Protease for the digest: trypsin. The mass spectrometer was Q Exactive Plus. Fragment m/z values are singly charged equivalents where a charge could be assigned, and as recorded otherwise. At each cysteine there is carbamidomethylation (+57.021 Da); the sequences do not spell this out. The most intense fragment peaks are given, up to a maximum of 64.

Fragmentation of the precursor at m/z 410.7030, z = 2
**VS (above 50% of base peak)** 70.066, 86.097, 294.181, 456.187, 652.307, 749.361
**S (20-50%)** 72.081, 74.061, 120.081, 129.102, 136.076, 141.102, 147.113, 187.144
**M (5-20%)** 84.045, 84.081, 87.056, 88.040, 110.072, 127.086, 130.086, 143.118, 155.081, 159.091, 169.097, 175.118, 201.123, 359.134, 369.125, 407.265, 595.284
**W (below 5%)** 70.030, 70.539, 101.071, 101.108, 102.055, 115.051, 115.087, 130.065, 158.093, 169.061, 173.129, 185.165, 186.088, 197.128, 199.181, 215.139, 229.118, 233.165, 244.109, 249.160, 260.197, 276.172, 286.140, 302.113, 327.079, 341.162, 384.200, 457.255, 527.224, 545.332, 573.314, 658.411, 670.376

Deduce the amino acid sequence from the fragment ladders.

The precursor at m/z 410.7030, charge 2+, has a neutral mass of 819.391 Da.

y ions in order from the C-terminus, measured from water plus a proton (19.018):
y1 147.113: +128.095 = K
y2 294.181: +147.068 = F
y4 595.284: +301.103 = a gap that fits D + W (order open)
y5 652.307: +57.023 = G
y6 749.361: +97.054 = P
Between the last y ion and the whole peptide (MH+): 71.04 = A

b ladder (N-terminus first), start = proton (1.007):
b2 169.097: +168.090 = a gap that fits A + P (order open)
b? 527.224: +358.127 = an unread stretch
From the final b ion to the full peptide (MH+, water subtracted): 275.16 = a gap that fits F + K (order open)

These steps get as far as APG(301.103 Da)FK, leaving the gaps open.

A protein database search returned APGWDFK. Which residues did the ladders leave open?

Gap 301.103 -> WD (301.106)
Peptide mass: 819.392 Da (calculated).

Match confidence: strong, 95%
Peak identities: Imm-P (70.066); Imm-K-NH3 (84.081); Imm-D (88.040); Imm-K (101.108); Imm-F (120.081); internal PG-CO (127.086); y(1)-H2O (129.102); y(1)-NH3 (130.086); a(2) (141.102); y(1) (147.113); internal PG (155.081); Imm-W (159.091); b(2) (169.097); internal GW (244.109); y(2)-H2O (276.172); y(2) (294.181); internal WD (302.113); internal PGW (341.162); internal GWD (359.134); internal PGWD (456.187); b(5) (527.224); y(4) (595.284); y(5) (652.307); y(6) (749.361)